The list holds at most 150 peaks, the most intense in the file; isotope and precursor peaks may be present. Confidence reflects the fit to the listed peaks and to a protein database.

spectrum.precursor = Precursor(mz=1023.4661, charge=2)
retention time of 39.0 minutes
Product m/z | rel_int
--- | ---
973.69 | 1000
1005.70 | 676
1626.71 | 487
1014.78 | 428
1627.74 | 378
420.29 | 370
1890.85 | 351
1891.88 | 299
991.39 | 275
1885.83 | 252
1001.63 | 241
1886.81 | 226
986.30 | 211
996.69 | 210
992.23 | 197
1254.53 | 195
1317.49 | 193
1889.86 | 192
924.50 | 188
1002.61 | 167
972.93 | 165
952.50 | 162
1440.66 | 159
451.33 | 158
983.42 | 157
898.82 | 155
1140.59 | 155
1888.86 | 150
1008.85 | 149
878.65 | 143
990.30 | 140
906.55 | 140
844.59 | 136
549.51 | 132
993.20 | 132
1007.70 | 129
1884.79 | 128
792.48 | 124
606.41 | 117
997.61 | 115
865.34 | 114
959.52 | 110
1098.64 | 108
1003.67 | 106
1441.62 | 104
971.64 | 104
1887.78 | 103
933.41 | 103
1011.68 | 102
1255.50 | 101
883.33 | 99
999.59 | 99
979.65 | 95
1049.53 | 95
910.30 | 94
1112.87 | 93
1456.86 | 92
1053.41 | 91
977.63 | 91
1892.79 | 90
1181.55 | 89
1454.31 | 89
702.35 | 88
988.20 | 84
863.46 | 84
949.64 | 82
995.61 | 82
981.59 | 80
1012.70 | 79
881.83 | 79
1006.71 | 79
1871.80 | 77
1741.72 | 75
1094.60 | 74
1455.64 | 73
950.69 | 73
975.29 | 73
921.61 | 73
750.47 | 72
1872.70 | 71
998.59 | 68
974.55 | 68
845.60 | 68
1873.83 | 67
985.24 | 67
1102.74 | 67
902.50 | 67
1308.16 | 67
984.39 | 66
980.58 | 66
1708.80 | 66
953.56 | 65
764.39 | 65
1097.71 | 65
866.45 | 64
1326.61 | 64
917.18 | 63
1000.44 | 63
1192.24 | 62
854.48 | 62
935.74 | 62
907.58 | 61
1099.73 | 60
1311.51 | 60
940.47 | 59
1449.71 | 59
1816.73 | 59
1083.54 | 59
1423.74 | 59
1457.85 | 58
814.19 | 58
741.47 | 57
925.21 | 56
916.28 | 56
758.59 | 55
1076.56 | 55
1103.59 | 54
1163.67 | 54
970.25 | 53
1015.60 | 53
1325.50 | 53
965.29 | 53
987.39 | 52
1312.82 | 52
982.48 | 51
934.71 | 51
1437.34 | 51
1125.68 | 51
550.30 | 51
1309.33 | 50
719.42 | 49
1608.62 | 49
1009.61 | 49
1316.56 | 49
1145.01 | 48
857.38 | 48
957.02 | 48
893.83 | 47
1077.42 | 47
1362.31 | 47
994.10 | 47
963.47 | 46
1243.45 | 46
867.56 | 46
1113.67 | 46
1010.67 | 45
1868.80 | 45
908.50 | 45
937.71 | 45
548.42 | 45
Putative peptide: (+304.21)-DWWNSTSYSNYYR
Confidence: secure, 99%
Modified residues: a TMTpro tag on the N-terminus
Molecular formula: C88[13C]7H125N21[15N]2O28
Calculated monoisotopic mass: 2044.9240 Da
Intensity explained: 24%
Bonds covered: 10 of 12
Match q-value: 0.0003
From protein: Sterol O-acyltransferase 1 (SOAT1, P35610)
Protein positions: 406-418
Protein's organism: Homo sapiens
Measured neutral mass: 2044.918 Da
Stretches of unproven order: S9-Y11
Peaks accounted for:
  420.29 b1
  606.41 b2
  702.35 y5
  764.39 a3
  792.48 b3
  865.34 y6
  866.45 y6 13C
  906.55 b4
  907.58 b4 13C
  952.50 y7
  953.56 y7 13C
  1014.78 prec-H2O^2
  1053.41 y8
  1076.56 b6-H2O
  1077.42 b6-H2O 13C
  1094.60 b6
  1140.59 y9
  1163.67 b7-H2O
  1181.55 b7
  1254.53 y10
  1255.50 y10 13C
  1326.61 b8-H2O
  1440.66 y11
  1441.62 y11 13C
  1626.71 y12
  1627.74 y12 13C
  1708.80 b11
  1871.80 b12
  1872.70 b12 13C

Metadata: Organism of origin: Homo sapiens. HEK293T cells were subjected to Torin1 treatment or withdrawal of single amino acids, and newly synthesized proteins were labelled with azidohomoalanine, enriched on streptavidin and quantified by TMTpro 16plex. Experimental condition: strain: HEK293T; material: cultured cells; extract: AHA-labelled newly synthesized proteins, streptavidin enrichment. Peptides were produced with trypsin as the protease. Data were collected with CID fragmentation on Orbitrap Fusion Lumos. The fragment scans are low resolution (about ±0.5 m/z).